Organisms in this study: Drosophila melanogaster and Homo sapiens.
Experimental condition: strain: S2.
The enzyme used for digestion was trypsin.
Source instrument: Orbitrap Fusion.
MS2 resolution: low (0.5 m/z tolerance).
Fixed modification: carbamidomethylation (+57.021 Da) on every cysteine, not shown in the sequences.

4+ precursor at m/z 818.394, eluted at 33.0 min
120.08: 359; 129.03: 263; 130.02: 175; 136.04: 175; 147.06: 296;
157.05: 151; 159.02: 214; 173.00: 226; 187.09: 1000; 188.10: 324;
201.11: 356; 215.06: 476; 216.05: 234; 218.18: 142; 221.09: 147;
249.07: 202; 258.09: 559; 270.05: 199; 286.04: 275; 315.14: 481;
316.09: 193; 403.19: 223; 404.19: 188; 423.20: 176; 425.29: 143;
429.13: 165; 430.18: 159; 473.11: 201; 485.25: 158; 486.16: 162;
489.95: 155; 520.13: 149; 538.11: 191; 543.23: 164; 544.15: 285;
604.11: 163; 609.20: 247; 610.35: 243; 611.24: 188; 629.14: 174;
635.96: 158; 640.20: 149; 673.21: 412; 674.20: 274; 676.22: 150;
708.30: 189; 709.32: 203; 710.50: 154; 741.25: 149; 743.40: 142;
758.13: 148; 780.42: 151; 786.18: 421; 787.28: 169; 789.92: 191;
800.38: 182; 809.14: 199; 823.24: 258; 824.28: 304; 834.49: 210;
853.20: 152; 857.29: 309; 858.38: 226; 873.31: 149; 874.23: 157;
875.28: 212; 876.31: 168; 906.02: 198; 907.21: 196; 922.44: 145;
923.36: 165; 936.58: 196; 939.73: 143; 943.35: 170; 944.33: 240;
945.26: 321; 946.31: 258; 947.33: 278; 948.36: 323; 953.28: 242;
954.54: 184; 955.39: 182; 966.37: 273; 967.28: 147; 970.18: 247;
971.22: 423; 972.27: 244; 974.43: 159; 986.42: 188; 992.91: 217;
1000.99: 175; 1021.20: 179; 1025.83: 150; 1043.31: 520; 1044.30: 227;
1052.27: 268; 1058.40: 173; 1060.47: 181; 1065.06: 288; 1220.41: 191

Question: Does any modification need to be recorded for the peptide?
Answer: No, none.

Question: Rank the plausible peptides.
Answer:
* WVSSFNEVGEQLLGHTSQEVGEALENDPAK	firm, 99%

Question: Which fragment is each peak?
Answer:
147.06 y1
218.18 y2
315.14 y3
544.15 y5
673.21 y6
786.18 y7
857.29 y8
986.42 y9
1043.31 y10
948.36 y18^2
286.04 b2
187.09 b3^2
936.58 b17^2
1065.06 b19^2
129.03 y1-18
258.09 a2
120.08 F immonium
159.02 W immonium
787.28 y7 13C
1044.30 y10 13C

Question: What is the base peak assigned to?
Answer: mz=187.09; ion=b3^2; description=the first 3 residues (WVS), charge 2+

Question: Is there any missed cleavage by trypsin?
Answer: No, none.

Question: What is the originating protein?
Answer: Replication protein A 70 kDa DNA-binding subunit (RPA1, Q24492, Drosophila melanogaster), residues 511 to 540.